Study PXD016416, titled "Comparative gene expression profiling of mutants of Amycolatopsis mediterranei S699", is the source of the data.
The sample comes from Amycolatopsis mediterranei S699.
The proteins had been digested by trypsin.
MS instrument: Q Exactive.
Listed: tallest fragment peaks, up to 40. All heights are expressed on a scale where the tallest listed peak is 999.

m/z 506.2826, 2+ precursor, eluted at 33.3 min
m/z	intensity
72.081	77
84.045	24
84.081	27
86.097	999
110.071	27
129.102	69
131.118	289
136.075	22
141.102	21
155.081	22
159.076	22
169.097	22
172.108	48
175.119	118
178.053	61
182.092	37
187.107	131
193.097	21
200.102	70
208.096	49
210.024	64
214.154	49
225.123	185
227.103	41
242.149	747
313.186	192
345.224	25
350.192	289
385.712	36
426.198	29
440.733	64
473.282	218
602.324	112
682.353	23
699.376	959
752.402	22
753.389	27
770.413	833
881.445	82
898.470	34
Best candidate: IQAPEGAAVR
How sure: 0.99
Modifications: none; Theoretical neutral mass: 1010.5509 Da; Error: -0.2 ppm; Matched intensity: 86%; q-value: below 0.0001; Protein match: Cytidine deaminase (RAM_33975, A0A9R0UC00); Location: 22-31; Species: Amycolatopsis mediterranei; Stretches of unproven order: G6-A7, A8-V9
Peak assignments:
72.081	77	imm V
84.045	24	imm E-H2O
84.081	27	unassigned
86.097	999	imm L/I
110.071	27	unassigned
129.102	69	unassigned
131.118	289	unassigned
136.075	22	unassigned
141.102	21	internal AP-CO
155.081	22	unassigned
159.076	22	unassigned
169.097	22	internal AP
172.108	48	internal QA-CO
175.119	118	y1
178.053	61	unassigned
182.092	37	unassigned
187.107	131	unassigned
193.097	21	unassigned
200.102	70	internal QA
208.096	49	unassigned
210.024	64	unassigned
214.154	49	a2
225.123	185	b2-NH3
227.103	41	internal PE
242.149	747	b2
313.186	192	b3
345.224	25	y3
350.192	289	y7++
385.712	36	y8++
426.198	29	internal QAPE
440.733	64	y9-H2O++
473.282	218	y5
602.324	112	y6
682.353	23	y7-NH3
699.376	959	y7
752.402	22	y8-H2O
753.389	27	y8-NH3
770.413	833	y8
881.445	82	y9-NH3
898.470	34	y9